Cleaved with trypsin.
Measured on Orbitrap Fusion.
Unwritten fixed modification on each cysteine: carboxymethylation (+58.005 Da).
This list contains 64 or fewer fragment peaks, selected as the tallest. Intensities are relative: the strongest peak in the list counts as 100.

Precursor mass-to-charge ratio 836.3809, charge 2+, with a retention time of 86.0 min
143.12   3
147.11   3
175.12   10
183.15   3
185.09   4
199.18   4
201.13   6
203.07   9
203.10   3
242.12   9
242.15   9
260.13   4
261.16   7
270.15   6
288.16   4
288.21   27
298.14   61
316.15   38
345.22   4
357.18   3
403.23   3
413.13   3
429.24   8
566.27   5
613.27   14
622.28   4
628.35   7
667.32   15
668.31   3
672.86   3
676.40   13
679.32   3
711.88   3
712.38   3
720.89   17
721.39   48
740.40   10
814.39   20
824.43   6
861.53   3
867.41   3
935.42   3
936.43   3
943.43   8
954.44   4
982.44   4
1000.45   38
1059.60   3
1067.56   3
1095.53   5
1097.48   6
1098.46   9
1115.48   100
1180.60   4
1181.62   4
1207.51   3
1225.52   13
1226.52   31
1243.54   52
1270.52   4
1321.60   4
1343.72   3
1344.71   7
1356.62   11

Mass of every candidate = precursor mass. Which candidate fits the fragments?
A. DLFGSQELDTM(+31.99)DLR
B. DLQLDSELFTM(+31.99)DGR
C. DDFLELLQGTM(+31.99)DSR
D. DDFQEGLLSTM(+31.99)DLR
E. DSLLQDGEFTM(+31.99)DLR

Candidate E. The matched b and y ions number 5 for A, 3 for B, 1 for C, 6 for D and 15 for E.

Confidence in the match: 90%
Peak assignments:
1115.48 → y9+
298.14 → b3-H2O+
1243.54 → y10+
316.15 → b3+
1000.45 → y8+
1226.52 → y10-NH3+
288.21 → y2+
814.39 → y6+
667.32 → y5+
613.27 → y10-H2O++
1225.52 → y10-H2O+
1356.62 → y11+
175.12 → y1+
1098.46 → y9-NH3+
203.07 → b2+
242.15 → internal-LQ
943.43 → y7+
429.24 → b4+
201.13 → internal-SL
1097.48 → y9-H2O+
566.27 → y4+
288.16 → a3+
622.28 → y10++
982.44 → y8-H2O+
403.23 → y3+
357.18 → internal-LQD